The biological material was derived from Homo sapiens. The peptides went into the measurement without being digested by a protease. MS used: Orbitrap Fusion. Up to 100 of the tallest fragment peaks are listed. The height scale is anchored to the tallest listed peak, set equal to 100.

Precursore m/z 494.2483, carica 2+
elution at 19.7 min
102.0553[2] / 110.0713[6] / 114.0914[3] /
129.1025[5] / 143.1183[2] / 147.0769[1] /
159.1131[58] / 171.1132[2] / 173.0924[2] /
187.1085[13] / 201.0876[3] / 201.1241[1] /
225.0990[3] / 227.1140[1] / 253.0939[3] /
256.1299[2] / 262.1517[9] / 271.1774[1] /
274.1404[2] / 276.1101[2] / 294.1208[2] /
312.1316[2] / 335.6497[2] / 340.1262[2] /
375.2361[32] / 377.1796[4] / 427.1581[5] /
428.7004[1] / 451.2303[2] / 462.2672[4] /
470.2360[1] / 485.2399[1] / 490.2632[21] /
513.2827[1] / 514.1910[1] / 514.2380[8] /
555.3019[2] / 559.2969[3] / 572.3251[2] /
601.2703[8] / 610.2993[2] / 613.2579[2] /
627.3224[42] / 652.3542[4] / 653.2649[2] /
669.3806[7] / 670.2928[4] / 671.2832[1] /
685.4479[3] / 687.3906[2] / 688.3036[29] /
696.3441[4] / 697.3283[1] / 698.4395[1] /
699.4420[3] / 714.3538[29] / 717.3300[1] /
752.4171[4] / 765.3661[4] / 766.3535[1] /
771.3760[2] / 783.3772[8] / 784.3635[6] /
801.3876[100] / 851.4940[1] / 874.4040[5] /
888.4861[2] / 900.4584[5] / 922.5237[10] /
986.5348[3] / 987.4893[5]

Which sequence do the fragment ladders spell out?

Precursor at m/z 494.2483 and 2+, hence neutral mass 986.482 Da.

y series (read from the C-terminus; start 19.018, water plus a proton):
y? 375.2361: +356.2183 = a stretch of undetermined residues
y? 490.2632: +115.0271 = D
y? 627.3224: +137.0592 = H
y? 714.3538: +87.0314 = S
y? 801.3876: +87.0338 = S
y? 900.4584: +99.0708 = V
Gap from the last y ion to MH+: 87.03 = S

Take a proton (1.007) as the start and read the b series from the N-terminus:
b2 187.1085: +186.1012 = a gap that could be S + V
b3 274.1404: +87.0319 = S
b? 613.2579: +339.1175 = a stretch of undetermined residues
Step from the last b ion to MH+ less water: 356.22 = a stretch of undetermined residues

Result: SVSSHD{356.2183}, incomplete where a mass is shown.

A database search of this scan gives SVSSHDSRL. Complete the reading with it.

SRL accounts for the 356.2183 gap (calc. 356.217).
Total: 986.478 Da calculated, 986.482 Da from the precursor.

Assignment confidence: 99%
Identified fragments: imm. H at 110.0713, y1-H2O at 114.0914, a2 at 159.1131, b2 at 187.1085, int(SH) at 225.0990, int(HD) at 253.0939, b3-H2O at 256.1299, y2-NH3 at 271.1774, b3 at 274.1404, int(SSH-H2O) at 294.1208, int(SSH) at 312.1316, int(SHD) at 340.1262, y3 at 375.2361, int(SSHD) at 427.1581, b8++ at 428.7004, precursor-H2O++ at 485.2399, y4 at 490.2632, y5-NH3 at 610.2993, b6 at 613.2579, y5 at 627.3224, y6-H2O at 696.3441, y6-NH3 at 697.3283, y6 at 714.3538, y7-H2O at 783.3772, y7-NH3 at 784.3635, y7 at 801.3876, y8 at 900.4584, precursor at 987.4893